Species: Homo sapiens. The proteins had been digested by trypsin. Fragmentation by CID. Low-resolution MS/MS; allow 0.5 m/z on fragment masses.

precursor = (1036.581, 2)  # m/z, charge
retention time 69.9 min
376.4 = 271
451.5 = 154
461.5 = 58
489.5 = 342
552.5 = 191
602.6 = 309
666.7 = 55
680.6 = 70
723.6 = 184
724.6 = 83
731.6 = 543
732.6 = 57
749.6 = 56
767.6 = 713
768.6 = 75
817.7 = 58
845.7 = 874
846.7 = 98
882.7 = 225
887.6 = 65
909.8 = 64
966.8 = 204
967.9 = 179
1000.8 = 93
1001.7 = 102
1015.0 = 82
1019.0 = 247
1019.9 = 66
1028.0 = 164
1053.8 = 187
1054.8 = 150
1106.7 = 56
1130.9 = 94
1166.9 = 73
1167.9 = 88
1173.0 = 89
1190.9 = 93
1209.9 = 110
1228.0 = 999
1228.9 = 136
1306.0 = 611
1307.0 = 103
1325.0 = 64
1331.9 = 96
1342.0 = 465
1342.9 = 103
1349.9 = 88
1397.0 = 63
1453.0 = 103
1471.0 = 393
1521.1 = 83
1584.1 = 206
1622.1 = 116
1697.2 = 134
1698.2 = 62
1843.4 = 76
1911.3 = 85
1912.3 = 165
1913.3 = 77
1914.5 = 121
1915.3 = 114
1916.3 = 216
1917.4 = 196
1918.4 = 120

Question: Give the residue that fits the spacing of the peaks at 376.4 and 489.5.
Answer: Gap of 113.1 observed, consistent with residue mass 113.1 for leucine or isoleucine (L/I).

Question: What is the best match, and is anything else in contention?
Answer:
1. [+304.2071]-ALIQSMLEK[+304.2071]C[+57.0215]DR (0.98)

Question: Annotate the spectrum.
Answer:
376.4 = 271 b1
451.5 = 154 ?
461.5 = 58 a2
489.5 = 342 b2
552.5 = 191 ?
602.6 = 309 b3
666.7 = 55 ?
680.6 = 70 ?
723.6 = 184 ?
724.6 = 83 ?
731.6 = 543 ?
732.6 = 57 ?
749.6 = 56 ?
767.6 = 713 ?
768.6 = 75 ?
817.7 = 58 b5
845.7 = 874 ?
846.7 = 98 ?
882.7 = 225 y4
887.6 = 65 ?
909.8 = 64 ?
966.8 = 204 ?
967.9 = 179 ?
1000.8 = 93 ?
1001.7 = 102 ?
1015.0 = 82 ?
1019.0 = 247 ?
1019.9 = 66 ?
1028.0 = 164 precursor-H2O^2+
1053.8 = 187 ?
1054.8 = 150 ?
1106.7 = 56 y6-H2O
1130.9 = 94 ?
1166.9 = 73 ?
1167.9 = 88 ?
1173.0 = 89 b8-H2O
1190.9 = 93 b8
1209.9 = 110 ?
1228.0 = 999 ?
1228.9 = 136 ?
1306.0 = 611 ?
1307.0 = 103 ?
1325.0 = 64 y8-H2O
1331.9 = 96 ?
1342.0 = 465 ?
1342.9 = 103 ?
1349.9 = 88 ?
1397.0 = 63 ?
1453.0 = 103 y9-H2O
1471.0 = 393 y9
1521.1 = 83 ?
1584.1 = 206 y10
1622.1 = 116 ?
1697.2 = 134 y11
1698.2 = 62 y11 isotope
1843.4 = 76 ?
1911.3 = 85 ?
1912.3 = 165 ?
1913.3 = 77 ?
1914.5 = 121 ?
1915.3 = 114 ?
1916.3 = 216 ?
1917.4 = 196 ?
1918.4 = 120 ?

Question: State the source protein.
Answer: BLOC-2 complex member HPS5 (HPS5, Q9UPZ3), residues 1111 to 1122.

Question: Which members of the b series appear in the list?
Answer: b1, b2, b3, b5 and b8.

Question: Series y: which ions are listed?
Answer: y4, y9, y10 and y11.